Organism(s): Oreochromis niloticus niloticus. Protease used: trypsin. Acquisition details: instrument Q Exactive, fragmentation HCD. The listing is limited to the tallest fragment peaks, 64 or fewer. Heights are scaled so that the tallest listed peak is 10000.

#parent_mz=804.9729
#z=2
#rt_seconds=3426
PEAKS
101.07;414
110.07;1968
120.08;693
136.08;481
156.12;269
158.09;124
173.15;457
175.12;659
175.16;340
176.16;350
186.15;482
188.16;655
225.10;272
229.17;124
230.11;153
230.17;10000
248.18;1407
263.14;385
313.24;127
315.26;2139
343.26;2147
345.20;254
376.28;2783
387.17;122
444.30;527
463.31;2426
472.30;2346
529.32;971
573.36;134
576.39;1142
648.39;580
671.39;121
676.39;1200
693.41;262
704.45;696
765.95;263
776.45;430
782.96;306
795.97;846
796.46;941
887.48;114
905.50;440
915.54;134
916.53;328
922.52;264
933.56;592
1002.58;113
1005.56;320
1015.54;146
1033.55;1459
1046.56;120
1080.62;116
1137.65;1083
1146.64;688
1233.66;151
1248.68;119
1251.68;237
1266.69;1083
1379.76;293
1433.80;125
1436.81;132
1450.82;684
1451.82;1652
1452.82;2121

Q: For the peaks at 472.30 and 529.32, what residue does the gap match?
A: Gap 57.02: glycine (G), residue mass 57.02.

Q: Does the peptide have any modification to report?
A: Yes, the peptide bears a TMT 6/10/11-plex tag on the N-terminus and a TMT 6/10/11-plex tag on K10.

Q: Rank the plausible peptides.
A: [TMT6plex]-IEGFQTQISK[TMT6plex] 0.99

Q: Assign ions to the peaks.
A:
| m/z | ion |
|---|---|
| 101.07 | immonium Q |
| 120.08 | immonium F |
| 230.11 | internal QT |
| 230.17 | tag ion |
| 315.26 | a_1 |
| 343.26 | b_1 |
| 376.28 | y_1 |
| 444.30 | a_2 |
| 463.31 | y_2 |
| 472.30 | b_2 |
| 529.32 | b_3 |
| 576.39 | y_3 |
| 648.39 | a_4 |
| 676.39 | b_4 |
| 704.45 | y_4 |
| 795.97 | parent-H2O++ |
| 796.46 | parent-NH3++ |
| 887.48 | b_6-H2O |
| 905.50 | b_6 |
| 915.54 | y_6-H2O |
| 916.53 | y_6-NH3 |
| 933.56 | y_6 |
| 1005.56 | a_7 |
| 1015.54 | b_7-H2O |
| 1033.55 | b_7 |
| 1080.62 | y_7 |
| 1137.65 | y_8 |
| 1146.64 | b_8 |
| 1233.66 | b_9 |
| 1248.68 | y_9-H2O |
| 1266.69 | y_9 |

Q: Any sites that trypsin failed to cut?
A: Missed sites: 0.